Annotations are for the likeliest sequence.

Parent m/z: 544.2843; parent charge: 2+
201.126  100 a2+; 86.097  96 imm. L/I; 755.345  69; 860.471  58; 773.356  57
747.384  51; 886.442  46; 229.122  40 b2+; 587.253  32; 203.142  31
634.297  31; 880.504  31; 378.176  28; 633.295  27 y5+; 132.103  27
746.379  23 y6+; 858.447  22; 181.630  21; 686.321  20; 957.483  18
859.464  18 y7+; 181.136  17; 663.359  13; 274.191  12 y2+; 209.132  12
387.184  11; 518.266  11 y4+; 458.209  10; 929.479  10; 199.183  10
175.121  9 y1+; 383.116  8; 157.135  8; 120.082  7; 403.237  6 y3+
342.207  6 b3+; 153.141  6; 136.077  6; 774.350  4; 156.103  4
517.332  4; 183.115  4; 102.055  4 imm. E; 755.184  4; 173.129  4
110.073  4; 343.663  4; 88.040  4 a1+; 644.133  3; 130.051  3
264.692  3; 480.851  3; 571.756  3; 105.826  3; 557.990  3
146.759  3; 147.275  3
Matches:
1) DILLDDEVR: almost certain, 99%
Modifications: none
Error: -1.5 ppm
Backbone bonds with an ion: 7 of 8
Measured neutral mass: 1086.554 Da
Cleavage: one end was not made by the enzyme

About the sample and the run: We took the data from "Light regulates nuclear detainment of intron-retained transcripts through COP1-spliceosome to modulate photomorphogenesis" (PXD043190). Source species: Arabidopsis thaliana. Conditions of this sample: genotype: DCS1 overexpression (YFP tag); treatment: immunoprecipitation bait DCS1 (YFP tag). Protease for the digest: trypsin. The mass spectrometer used was Orbitrap Fusion, with HCD as the fragmentation method.